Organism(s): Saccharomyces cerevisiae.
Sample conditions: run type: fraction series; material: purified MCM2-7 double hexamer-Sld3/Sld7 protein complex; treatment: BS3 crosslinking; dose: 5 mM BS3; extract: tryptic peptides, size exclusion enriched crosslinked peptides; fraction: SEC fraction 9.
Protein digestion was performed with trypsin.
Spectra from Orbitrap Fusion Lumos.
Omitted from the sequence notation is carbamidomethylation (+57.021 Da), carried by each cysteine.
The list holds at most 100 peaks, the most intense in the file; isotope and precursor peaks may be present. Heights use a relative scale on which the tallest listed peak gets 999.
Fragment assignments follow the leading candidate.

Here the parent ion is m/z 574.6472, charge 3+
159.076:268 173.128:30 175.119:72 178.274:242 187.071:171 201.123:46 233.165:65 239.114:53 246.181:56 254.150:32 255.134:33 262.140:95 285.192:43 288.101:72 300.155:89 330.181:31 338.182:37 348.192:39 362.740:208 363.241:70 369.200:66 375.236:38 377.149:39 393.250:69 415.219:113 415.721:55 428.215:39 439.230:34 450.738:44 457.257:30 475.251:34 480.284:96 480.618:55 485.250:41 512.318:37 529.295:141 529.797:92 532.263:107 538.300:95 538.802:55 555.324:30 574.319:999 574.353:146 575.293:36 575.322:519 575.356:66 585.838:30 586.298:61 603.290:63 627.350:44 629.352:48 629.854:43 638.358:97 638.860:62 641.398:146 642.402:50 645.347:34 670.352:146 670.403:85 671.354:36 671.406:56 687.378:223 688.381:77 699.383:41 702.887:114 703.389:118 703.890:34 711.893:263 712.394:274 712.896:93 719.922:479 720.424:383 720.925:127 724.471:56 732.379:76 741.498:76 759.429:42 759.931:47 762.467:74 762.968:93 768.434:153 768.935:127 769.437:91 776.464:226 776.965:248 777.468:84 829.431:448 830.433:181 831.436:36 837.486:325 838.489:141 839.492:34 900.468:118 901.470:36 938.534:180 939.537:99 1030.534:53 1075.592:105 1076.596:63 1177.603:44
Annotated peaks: 837.486: y7, 712.394: y12(2+) 13C, 159.076: a2, 711.893: y12(2+), 938.534: y8, 187.071: b2, 768.434: y13(2+), 838.489: y7 13C, 529.295: y9-H2O(2+), 768.935: y13(2+) 13C, 703.389: y12-H2O(2+) 13C, 702.887: y12-H2O(2+), 1075.592: y9, 939.537: y8 13C, 638.358: y11(2+), 538.300: y9(2+), 712.896: y12(2+) 13C2, 529.797: y9-H2O(2+) 13C, 769.437: y13(2+) 13C2, 300.155: b3, 393.250: y3, 1076.596: y9 13C, 638.860: y11(2+) 13C, 246.181: y2, 538.802: y9(2+) 13C, 629.352: y11-H2O(2+), 759.931: y13-H2O(2+) 13C, 627.350: y5, 629.854: y11-H2O(2+) 13C, 759.429: y13-H2O(2+), 485.250: FSIH internal, 348.192: LFS internal, 338.182: SIH internal, 439.230: SIHT internal, 703.890: y12-H2O(2+) 13C2, 839.492: y7 13C2, 330.181: LFS-H2O internal, 585.838: y10-H2O(2+)
ID: DALFSIHTPLAYFVK
Confidence: 0.99
Precursor error: +0.5 ppm
Matched intensity: 34%
Bond coverage: 9 of 14
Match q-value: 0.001
Protein match: DNA replication regulator SLD3 (SLD3, P53135)
Residues: 167-181
Precursor neutral mass: 1720.920 Da
Specificity: one end was not made by the enzyme
Order taken from the database: D1-A2, S5-I6, P9-L10, A11-Y12, V14-K15